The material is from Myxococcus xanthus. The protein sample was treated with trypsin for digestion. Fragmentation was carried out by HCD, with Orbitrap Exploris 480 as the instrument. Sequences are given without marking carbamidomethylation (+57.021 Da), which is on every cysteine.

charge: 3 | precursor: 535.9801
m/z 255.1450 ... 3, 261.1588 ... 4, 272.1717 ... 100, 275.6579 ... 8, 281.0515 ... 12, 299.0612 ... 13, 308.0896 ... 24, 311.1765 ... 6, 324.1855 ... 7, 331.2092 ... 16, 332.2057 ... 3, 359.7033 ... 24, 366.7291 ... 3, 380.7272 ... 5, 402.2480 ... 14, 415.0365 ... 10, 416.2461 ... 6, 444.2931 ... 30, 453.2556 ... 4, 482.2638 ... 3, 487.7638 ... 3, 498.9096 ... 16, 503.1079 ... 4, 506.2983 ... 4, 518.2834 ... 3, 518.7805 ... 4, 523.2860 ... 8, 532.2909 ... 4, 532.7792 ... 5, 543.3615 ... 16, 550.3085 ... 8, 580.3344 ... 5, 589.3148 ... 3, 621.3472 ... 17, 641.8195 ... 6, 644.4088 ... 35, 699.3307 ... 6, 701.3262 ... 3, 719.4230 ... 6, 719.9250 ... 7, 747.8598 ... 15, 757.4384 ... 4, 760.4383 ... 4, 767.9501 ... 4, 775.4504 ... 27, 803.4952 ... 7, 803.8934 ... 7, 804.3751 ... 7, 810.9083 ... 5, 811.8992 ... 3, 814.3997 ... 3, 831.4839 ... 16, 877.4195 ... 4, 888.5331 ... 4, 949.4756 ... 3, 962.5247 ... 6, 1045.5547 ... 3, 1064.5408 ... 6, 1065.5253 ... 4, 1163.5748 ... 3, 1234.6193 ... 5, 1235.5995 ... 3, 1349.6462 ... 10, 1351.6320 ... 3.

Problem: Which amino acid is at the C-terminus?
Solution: R = arginine.

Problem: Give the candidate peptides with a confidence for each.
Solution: APQRPAPIMTVLGVR (0.99)

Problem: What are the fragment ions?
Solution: b5++ (275.6579); b6++ (311.1765); y3 (331.2092); b7++ (359.7033); b8++ (416.2461); y4 (444.2931); b4 (453.2556); b10-H2O++ (523.2860); b10++ (532.2909); y5 (543.3615); b5 (550.3085); b6 (621.3472); y6 (644.4088); y13++ (719.4230); y13++ iso1 (719.9250); y7-H2O (757.4384); y14++ (767.9501); y7 (775.4504); b8 (831.4839); y8 (888.5331); b9 (962.5247); b10-H2O (1045.5547)

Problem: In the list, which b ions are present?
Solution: b4, b5, b6, b7, b8, b9 and b10.

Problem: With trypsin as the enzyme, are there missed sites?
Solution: Zero.

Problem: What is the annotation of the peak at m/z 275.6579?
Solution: Ion b5++ is the peak at m/z 275.6579: the first 5 residues (APQRP), charge 2+.